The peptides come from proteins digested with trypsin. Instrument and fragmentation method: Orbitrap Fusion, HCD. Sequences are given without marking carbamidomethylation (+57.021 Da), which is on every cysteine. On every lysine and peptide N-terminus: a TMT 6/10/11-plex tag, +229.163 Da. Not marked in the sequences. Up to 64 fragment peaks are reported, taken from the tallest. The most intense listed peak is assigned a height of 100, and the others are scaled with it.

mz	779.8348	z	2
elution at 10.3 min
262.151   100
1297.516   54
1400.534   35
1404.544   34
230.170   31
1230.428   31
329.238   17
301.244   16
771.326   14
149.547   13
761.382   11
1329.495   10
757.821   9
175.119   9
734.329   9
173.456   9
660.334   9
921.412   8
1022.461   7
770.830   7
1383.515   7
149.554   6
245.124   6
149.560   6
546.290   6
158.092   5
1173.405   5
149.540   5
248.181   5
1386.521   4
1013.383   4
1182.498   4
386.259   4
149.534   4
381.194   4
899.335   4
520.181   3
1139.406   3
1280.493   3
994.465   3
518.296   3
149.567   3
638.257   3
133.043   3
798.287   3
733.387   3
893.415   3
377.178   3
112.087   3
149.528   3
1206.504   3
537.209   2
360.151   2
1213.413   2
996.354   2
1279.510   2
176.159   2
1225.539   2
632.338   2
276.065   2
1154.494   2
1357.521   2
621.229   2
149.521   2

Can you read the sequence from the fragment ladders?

A precursor at m/z 779.8348 with charge 2+ means a neutral mass of 1557.655 Da.

y ladder, read from the C-terminal end, beginning with water plus a proton (19.018):
y1 175.119: +156.101 = R
y2 262.151: +87.032 = S
y3 377.178: +115.027 = D
y4 537.209: +160.031 = C(+57.02)
y5 638.257: +101.048 = T
y6 798.287: +160.030 = C(+57.02)
y7 899.335: +101.048 = T
y8 1013.383: +114.048 = N
y9 1173.405: +160.022 = C(+57.02)
y10 1230.428: +57.023 = G
Between the last y ion and the whole peptide (MH+): 328.23 = V with the terminal +229.16

b series | from N-terminus | start H+ (1.007):
b1 329.238: +328.231 = V with the terminal +229.16
b2 386.259: +57.021 = G
b3 546.290: +160.031 = C(+57.02)
b4 660.334: +114.044 = N
b5 761.382: +101.048 = T
b6 921.412: +160.030 = C(+57.02)
b7 1022.461: +101.049 = T
b8 1182.498: +160.037 = C(+57.02)
b9 1297.516: +115.018 = D
MH+ minus water minus the last b ion: 243.14 = tentatively R + S, order unknown

The matched sequence, VGCNTCTCDSR, has a theoretical mass of 1557.654 Da.

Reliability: 99%
Ion assignments: 262.151 -> y2, 1297.516 -> b9, 230.170 -> tag ion, 1230.428 -> y10, 329.238 -> b1, 301.244 -> a1, 771.326 -> parent-NH3++, 761.382 -> b5, 175.119 -> y1, 660.334 -> b4, 921.412 -> b6, 1022.461 -> b7, 770.830 -> parent-H2O++, 245.124 -> y2-NH3, 546.290 -> b3, 158.092 -> y1-NH3, 1173.405 -> y9, 1013.383 -> y8, 1182.498 -> b8, 386.259 -> b2, 899.335 -> y7, 520.181 -> y4-NH3, 1280.493 -> b9-NH3, 994.465 -> a7, 518.296 -> a3, 638.257 -> y5, 133.043 -> imm. C(cam), 798.287 -> y6, 733.387 -> a5, 893.415 -> a6, 377.178 -> y3, 112.087 -> imm. R-NH3, 537.209 -> y4, 360.151 -> y3-NH3, 1213.413 -> y10-NH3, 996.354 -> y8-NH3, 1279.510 -> b9-H2O, 632.338 -> a4, 276.065 -> internal-CD, 1154.494 -> a8, 621.229 -> y5-NH3